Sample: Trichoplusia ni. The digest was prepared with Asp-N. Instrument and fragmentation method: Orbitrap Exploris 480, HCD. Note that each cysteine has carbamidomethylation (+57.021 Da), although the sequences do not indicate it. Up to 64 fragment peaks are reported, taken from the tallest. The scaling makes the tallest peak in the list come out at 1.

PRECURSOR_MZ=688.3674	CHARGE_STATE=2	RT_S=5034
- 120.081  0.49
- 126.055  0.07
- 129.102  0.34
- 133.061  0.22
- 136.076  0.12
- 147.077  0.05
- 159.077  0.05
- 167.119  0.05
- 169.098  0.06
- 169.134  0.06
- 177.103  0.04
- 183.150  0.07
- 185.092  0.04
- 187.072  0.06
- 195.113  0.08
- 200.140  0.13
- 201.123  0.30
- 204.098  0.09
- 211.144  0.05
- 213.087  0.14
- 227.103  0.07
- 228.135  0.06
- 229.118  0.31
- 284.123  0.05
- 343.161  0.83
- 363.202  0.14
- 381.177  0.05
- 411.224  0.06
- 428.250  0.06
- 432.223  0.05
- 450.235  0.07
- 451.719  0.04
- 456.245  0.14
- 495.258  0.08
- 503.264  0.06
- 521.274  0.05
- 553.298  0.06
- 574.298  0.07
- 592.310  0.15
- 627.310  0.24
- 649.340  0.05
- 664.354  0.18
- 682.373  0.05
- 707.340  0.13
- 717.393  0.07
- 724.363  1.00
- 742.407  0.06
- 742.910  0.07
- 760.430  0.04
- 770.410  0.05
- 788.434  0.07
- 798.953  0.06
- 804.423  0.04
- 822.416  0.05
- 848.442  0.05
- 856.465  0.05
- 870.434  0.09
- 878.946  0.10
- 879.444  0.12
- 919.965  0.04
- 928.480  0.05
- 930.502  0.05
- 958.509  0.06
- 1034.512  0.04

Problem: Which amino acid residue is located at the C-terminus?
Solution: N = asparagine.

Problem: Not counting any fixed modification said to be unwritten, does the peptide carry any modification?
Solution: No, there is none to report.

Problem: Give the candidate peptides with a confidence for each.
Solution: DLNIPVPPPASAAN
Certainty: confident

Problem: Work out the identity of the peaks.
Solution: 133.061 -> y1 | 159.077 -> AS internal | 167.119 -> PP-CO internal | 169.098 -> PA internal | 183.150 -> IP-CO internal | 187.072 -> y2-NH3 | 195.113 -> PP internal | 200.140 -> LN-CO internal | 201.123 -> a2 | 204.098 -> y2 | 211.144 -> IP internal | 228.135 -> LN internal | 229.118 -> b2 | 343.161 -> b3 | 363.202 -> PPPA internal | 428.250 -> a4 | 450.235 -> PPPAS internal | 456.245 -> b4 | 495.258 -> PPASAA internal | 521.274 -> PPPASA internal | 553.298 -> b5 | 627.310 -> y7 | 707.340 -> y8-NH3 | 724.363 -> y8

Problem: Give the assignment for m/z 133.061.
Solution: The peak at m/z 133.061 is y1: the last residue (N), charge 1+.